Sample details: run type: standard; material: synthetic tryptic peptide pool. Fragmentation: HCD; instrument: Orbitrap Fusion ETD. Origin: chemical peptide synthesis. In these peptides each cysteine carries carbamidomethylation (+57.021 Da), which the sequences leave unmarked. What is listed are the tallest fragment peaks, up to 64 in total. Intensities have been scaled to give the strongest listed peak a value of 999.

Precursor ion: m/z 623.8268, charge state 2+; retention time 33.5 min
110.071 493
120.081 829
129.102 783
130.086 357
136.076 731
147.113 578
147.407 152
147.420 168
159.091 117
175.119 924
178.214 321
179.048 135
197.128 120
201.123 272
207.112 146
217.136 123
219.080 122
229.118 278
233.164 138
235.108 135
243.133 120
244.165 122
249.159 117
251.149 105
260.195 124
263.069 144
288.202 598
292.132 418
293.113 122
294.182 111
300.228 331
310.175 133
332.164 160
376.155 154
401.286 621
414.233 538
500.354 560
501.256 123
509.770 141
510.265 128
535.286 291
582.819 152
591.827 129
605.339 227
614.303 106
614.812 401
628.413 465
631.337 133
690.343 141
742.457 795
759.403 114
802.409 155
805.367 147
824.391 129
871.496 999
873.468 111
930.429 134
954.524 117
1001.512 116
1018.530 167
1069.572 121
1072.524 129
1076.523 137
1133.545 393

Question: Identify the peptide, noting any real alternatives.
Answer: LDM[Oxidation]ENQVLLR
Probability: 99%

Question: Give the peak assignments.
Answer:
- 175.119: y1
- 288.202: y2
- 401.286: y3
- 500.354: y4
- 628.413: y5
- 742.457: y6
- 871.496: y7
- 1018.530: y8
- 509.770: y8^2+
- 229.118: b2
- 376.155: b3
- 1072.524: b9
- 954.524: y8-64
- 1001.512: y8-17
- 501.256: y8-17^2+
- 1069.572: y9-64
- 201.123: a2
- 591.827: precursor-64^2+
- 263.069: internal DM[Oxidation]
- 510.265: y8^2+ M+1

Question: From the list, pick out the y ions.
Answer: y1, y2, y3, y4, y5, y6, y7 and y8.